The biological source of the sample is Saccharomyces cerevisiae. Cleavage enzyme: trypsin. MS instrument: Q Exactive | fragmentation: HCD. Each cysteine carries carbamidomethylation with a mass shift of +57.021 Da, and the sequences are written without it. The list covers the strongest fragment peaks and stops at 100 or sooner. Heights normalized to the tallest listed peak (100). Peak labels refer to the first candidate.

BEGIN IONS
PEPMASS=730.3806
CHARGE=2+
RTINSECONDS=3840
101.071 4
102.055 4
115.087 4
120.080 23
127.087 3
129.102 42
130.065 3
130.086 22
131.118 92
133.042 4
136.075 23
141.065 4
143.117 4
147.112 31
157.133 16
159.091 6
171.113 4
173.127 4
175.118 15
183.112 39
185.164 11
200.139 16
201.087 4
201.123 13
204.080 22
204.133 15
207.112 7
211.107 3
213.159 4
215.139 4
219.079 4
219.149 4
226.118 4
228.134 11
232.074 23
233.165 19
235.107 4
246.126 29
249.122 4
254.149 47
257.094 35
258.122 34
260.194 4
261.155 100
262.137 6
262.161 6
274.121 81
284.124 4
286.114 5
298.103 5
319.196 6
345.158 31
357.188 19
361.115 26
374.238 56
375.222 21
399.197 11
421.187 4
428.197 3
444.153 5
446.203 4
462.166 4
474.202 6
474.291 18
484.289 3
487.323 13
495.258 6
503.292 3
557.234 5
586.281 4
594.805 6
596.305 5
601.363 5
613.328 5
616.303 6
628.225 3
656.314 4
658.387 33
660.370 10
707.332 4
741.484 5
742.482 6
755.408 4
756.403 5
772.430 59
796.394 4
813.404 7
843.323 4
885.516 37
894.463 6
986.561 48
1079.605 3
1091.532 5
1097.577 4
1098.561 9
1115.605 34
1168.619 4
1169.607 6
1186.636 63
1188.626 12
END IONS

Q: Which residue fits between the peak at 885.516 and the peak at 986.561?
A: Here the gap is 101.045, a match for threonine (T) with its residue mass of 101.048.

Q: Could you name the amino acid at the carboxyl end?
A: Lysine (K).

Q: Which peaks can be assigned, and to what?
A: 147.112 (y1), 204.133 (y2), 261.155 (y3), 374.238 (y4), 487.323 (y5), 601.363 (y6), 658.387 (y7), 772.430 (y8), 885.516 (y9), 986.561 (y10), 1115.605 (y11), 1186.636 (y12), 274.121 (b2), 345.158 (b3), 474.202 (b4), 129.102 (y1-H2O), 130.086 (y1-NH3), 755.408 (y8-NH3), 1168.619 (y12-H2O), 1169.607 (y12-NH3), 557.234 (b5-H2O), 246.126 (a2), 446.203 (a4), 143.117 (IG-CO internal), 171.113 (IG internal), 200.139 (LN-CO internal), 201.087 (AE internal), 204.080 (CA-CO internal), 215.139 (TL internal), 228.134 (LN internal), 232.074 (CA internal), 286.114 (NGN internal), 361.115 (CAE internal), 399.197 (LNGN internal), 462.166 (CAET internal), 102.055 (imm. E), 133.042 (imm. C(cam))

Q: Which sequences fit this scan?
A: LCAETLNGNIIGGK, confident, 99%